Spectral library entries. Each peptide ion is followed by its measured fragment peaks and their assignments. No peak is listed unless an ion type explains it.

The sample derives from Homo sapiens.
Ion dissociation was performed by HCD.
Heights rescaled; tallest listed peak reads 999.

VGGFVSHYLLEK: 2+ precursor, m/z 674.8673
1. x:110.072; rel:159; ann:imm. H
2. x:120.081; rel:559; ann:imm. F
3. x:129.102; rel:371; ann:a2
4. x:130.086; rel:331; ann:y1-NH3
5. x:136.076; rel:119; ann:imm. Y
6. x:147.113; rel:430; ann:y1
7. x:157.097; rel:185; ann:b2
8. x:214.119; rel:381; ann:b3
9. x:225.099; rel:115; ann:internal SH
10. x:258.145; rel:317; ann:y2-H2O
11. x:262.119; rel:226; ann:internal GGF
12. x:276.156; rel:229; ann:y2
13. x:333.192; rel:768; ann:a4
14. x:361.187; rel:453; ann:b4
15. x:388.162; rel:182; ann:internal SHY
16. x:389.240; rel:211; ann:y3
17. x:494.777; rel:126; ann:y8^2+
18. x:501.244; rel:218; ann:internal SHYL
19. x:502.325; rel:158; ann:y4
20. x:596.824; rel:205; ann:y10^2+
21. x:625.334; rel:573; ann:y11^2+
22. x:665.386; rel:327; ann:y5
23. x:684.350; rel:119; ann:b7
24. x:802.447; rel:298; ann:y6
25. x:847.410; rel:204; ann:b8
26. x:889.478; rel:999; ann:y7
27. x:960.496; rel:278; ann:b9
28. x:988.547; rel:500; ann:y8
29. x:1073.580; rel:141; ann:b10
30. x:1202.621; rel:129; ann:b11
31. x:1249.659; rel:214; ann:y11
Estimated confidence: confident